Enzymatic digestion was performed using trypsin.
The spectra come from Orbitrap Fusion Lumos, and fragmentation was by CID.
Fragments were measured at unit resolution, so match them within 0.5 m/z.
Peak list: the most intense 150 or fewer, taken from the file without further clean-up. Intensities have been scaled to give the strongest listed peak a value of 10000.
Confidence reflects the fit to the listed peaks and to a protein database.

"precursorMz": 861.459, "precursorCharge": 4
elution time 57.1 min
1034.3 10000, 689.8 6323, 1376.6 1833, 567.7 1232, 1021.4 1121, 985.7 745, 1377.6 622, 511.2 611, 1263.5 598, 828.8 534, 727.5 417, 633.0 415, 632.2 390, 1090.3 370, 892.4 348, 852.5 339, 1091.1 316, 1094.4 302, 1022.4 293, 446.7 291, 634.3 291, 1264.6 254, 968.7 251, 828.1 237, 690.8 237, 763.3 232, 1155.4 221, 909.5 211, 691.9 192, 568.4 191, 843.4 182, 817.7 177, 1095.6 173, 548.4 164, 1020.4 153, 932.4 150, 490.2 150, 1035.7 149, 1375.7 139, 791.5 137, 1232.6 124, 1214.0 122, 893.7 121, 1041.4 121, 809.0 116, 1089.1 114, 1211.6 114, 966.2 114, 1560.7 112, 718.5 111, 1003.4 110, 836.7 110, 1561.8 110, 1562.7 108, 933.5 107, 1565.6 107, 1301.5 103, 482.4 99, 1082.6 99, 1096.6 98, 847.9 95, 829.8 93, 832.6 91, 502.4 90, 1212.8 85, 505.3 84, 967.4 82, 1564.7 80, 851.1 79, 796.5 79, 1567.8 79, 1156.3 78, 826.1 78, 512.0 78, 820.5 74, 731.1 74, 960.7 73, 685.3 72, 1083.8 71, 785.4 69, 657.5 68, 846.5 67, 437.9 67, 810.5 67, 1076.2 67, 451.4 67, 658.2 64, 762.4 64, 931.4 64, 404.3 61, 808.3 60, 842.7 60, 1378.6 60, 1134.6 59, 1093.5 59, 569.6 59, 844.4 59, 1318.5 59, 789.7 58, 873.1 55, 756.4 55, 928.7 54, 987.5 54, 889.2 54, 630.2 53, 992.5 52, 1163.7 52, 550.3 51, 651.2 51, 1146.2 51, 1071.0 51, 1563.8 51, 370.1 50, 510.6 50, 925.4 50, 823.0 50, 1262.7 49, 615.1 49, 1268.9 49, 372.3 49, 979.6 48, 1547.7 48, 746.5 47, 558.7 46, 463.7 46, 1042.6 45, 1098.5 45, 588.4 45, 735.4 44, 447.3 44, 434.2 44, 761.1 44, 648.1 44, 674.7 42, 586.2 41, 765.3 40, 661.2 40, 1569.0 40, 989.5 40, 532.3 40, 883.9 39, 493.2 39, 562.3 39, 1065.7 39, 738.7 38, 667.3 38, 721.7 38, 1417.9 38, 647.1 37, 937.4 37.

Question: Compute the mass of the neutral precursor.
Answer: 3441.807 Da, found by subtracting 1.00728 from the m/z and multiplying the difference by 4.

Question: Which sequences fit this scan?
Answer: (tmtpro)-EAEEEELEIPPQYQAGGSGIHRPVAK(tmtpro)
Confidence: high

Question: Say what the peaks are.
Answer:
b5++: 446.7
b6++: 511.2
b7++: 567.7
b8++: 632.2
b3: 634.3
y17+++: 689.8
b4: 763.3
b5: 892.4
y16++: 985.7
b6: 1021.4
b6 isotope: 1022.4
y17++: 1034.3
y19++: 1155.4
b8: 1263.5
b8 isotope: 1264.6
b9: 1376.6
b9 isotope: 1377.6

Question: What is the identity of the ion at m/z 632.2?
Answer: The ion observed at m/z 632.2 is b8++. It represents the first 8 residues (EAEEEELE), charge 2+.

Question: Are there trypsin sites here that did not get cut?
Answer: Count: 0.

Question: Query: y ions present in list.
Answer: y16, y17 and y19.

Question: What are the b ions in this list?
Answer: b3, b4, b5, b6, b7, b8 and b9.